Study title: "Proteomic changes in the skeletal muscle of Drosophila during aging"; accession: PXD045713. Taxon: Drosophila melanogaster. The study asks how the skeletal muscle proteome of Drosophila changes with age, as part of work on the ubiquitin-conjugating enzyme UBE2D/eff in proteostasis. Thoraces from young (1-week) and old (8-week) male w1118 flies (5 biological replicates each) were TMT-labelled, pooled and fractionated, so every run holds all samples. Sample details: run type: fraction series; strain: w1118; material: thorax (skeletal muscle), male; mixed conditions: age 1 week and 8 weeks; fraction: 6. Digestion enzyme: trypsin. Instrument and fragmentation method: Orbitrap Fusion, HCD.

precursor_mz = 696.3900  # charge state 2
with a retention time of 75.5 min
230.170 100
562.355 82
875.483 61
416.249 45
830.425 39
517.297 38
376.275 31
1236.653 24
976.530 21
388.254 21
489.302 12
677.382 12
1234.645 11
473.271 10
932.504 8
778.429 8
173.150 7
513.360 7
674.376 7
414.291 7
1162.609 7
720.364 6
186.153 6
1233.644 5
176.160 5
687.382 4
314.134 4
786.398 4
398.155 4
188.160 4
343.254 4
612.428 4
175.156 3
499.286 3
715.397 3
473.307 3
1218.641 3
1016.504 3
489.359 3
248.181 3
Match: [TMT6plex]-WTPTDWK[TMT6plex]
P(correct): 99%
Theoretical neutral mass: 1390.7651 Da
Backbone bonds with an ion: 6 of 6
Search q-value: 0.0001
Neutral mass: 1390.765 Da
Ion assignments:
m/z 376.275: y1
m/z 562.355: y2
m/z 677.382: y3
m/z 778.429: y4
m/z 875.483: y5
m/z 976.530: y6
m/z 416.249: b1
m/z 517.297: b2
m/z 715.397: b4
m/z 830.425: b5
m/z 1016.504: b6
m/z 499.286: b2-18
m/z 388.254: a1
m/z 489.302: a2
m/z 687.382: precursor-18^2+
m/z 314.134: int(PTD)
m/z 230.170: whole tag